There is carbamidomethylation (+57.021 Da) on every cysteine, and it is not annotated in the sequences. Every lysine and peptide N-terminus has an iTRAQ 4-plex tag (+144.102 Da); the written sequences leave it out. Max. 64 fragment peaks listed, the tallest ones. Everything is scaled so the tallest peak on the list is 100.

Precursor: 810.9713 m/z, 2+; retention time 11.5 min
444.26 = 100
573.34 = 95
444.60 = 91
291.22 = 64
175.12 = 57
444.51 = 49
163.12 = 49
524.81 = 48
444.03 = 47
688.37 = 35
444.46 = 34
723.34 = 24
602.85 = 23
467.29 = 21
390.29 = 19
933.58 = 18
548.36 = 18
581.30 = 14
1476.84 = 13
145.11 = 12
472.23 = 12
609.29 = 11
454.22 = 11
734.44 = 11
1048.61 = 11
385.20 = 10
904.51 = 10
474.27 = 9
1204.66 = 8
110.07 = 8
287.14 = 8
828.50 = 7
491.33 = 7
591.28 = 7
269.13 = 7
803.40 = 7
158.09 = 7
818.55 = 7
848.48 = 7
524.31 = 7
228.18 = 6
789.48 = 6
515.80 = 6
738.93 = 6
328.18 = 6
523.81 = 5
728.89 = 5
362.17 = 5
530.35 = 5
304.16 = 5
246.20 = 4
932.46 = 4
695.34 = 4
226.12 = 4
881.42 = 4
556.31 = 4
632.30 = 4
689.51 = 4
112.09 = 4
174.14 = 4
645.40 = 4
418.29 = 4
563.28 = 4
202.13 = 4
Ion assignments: Imm-R-NH3 (112.09); y1-NH3 (158.09); y1 (175.12); y2-NH3 (287.14); y2 (304.16); y4 (474.27); b5-H2O^2 (515.80); b5^2 (524.81); y5-NH3 (556.31); y5 (573.34); b7^2 (602.85); internal KEDD (632.30); y6 (688.37); b2 (689.51); y7 (803.40); b3 (818.55); b4 (933.58); b5 (1048.61)
Assignment: KKEDDVGIER
Conf.: almost certain
Mods: only the fixed ones | Explained intensity: 31% | Bond coverage: 8 of 9 | Taxon: Homo sapiens | Order not shown by the fragments: K1-K2

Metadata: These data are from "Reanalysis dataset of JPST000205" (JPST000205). The sample material stems from Homo sapiens. Sample conditions: strain: HCT116; material: cells; health: colorectal cancer; itraq mix: metastatic clone (116, 117) vs non-metastatic parent clone (114, 115). The digesting enzyme was trypsin. Acquisition was done on LTQ Orbitrap Velos.